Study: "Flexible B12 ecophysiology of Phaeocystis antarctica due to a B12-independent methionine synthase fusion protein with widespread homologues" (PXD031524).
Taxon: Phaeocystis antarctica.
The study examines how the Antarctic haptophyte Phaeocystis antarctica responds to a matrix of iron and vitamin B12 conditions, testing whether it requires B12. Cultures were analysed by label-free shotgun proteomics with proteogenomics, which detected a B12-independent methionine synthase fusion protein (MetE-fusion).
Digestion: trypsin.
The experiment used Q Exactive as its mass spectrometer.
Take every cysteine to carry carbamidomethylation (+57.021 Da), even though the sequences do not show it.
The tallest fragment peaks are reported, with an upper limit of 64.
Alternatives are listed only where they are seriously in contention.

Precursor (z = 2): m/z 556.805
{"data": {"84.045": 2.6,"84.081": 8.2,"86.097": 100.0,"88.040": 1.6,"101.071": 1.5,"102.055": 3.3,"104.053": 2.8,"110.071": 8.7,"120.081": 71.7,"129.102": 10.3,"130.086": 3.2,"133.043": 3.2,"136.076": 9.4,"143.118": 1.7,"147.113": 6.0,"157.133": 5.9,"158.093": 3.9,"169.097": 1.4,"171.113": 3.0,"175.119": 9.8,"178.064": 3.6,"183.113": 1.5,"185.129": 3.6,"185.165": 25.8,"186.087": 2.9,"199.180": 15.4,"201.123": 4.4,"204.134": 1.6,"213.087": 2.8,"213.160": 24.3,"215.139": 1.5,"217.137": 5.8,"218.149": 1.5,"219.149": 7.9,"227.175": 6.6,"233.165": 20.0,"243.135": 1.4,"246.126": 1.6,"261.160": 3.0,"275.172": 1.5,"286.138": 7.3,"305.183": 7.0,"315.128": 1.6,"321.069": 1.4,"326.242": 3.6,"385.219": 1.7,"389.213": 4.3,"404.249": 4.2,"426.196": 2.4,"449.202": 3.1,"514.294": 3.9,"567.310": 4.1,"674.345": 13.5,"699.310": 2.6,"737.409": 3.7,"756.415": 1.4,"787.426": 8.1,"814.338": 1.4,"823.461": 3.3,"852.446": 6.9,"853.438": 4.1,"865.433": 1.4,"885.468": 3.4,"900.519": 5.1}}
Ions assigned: 86.097 is imm L/I, 120.081 is imm F, 233.165 is a2, 129.102 is y1-H2O, 136.076 is imm Y, 84.081 is imm K-NH3, 286.138 is int(LDG), 305.183 is y3, 852.446 is y8, 147.113 is y1, 201.123 is y2-NH3, 404.249 is y4, 567.310 is y5, 737.409 is y7, 130.086 is y1-NH3, 449.202 is int(DGIY), 261.160 is b2, 171.113 is int(GI), 143.118 is int(GI-CO), 88.040 is imm D, 218.149 is y2
Proposed peptide: FLDGIYVSAK
Match probability: 99%
Lower-ranked matches: none
Modified residues: none
Matched intensity: 57%
Bond coverage: 7 of 9
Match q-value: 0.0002
Organism: Phaeocystis antarctica
Neutral mass: 1111.595 Da
Order not shown by the fragments: F1-L2, G4-I5
Probably mixed in: LLVLGLDNAGK (2+), giving 204.134 is y2, 227.175 is b2, 275.172 is y3, 326.242 is b3, 389.213 is y4, 674.345 is y7, 787.426 is y8